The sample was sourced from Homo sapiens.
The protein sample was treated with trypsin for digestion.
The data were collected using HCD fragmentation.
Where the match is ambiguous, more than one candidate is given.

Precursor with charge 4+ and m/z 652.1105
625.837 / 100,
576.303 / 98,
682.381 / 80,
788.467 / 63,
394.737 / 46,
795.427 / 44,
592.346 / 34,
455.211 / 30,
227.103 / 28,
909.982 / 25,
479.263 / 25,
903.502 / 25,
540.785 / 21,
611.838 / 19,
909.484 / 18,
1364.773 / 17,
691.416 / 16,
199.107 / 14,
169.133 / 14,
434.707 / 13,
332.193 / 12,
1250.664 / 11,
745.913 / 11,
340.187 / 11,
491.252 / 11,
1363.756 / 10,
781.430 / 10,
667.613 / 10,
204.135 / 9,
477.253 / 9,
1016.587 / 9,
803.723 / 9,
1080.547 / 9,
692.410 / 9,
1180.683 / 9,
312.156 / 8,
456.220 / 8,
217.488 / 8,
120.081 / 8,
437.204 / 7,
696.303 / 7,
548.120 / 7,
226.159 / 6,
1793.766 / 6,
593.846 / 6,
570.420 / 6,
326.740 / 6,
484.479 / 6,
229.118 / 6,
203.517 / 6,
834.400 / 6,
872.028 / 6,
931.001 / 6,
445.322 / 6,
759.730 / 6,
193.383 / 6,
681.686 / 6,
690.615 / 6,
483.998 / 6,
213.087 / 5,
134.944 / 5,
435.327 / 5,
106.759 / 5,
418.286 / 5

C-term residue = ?
K = lysine.

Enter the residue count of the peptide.
The peptide has 24 residues.

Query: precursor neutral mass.
2604.413 Da, from (m/z − 1.00728) × 4.

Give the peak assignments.
204.14: y(2) +GK | 332.19: y(3) +Q | 479.26: y(4) +F | 592.35: y(5) +L | 691.42: y(6) +V | 788.47: y(7) +P | 394.74: y(7)++ | 903.50: y(8) +D | 1016.59: y(9) +I | 434.71: b(8)++ | 491.25: b(9)++ +I | 540.79: b(10)++ +V | 576.30: b(11)++ +A | 1250.66: b(12) +V | 625.84: b(12)++ | 1363.76: b(13) +L | 682.38: b(13)++ | 795.43: b(15)++ +PE | 909.48: b(17)++ +ID | 199.11: internal PE-CO | 213.09: internal DP | 227.10: internal PE | 229.12: internal ID | 312.16: internal DPV | 340.19: internal LPE | 455.21: internal PEID | 120.08: F immonium | 909.98: b(17)++ M+1

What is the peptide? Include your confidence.
AGEM(+15.99)LGRHIVAVLPEIDPVLFQGK
Reliability: near certain
Runners-up: none close

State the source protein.
N-acetyl-D-glucosamine kinase (NAGK, Q9UJ70), residues 238 to 261.

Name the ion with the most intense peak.
The ion observed at m/z 625.837 is b(12)++. It represents the first 12 residues (AGEMLGRHIVAV), charge 2+.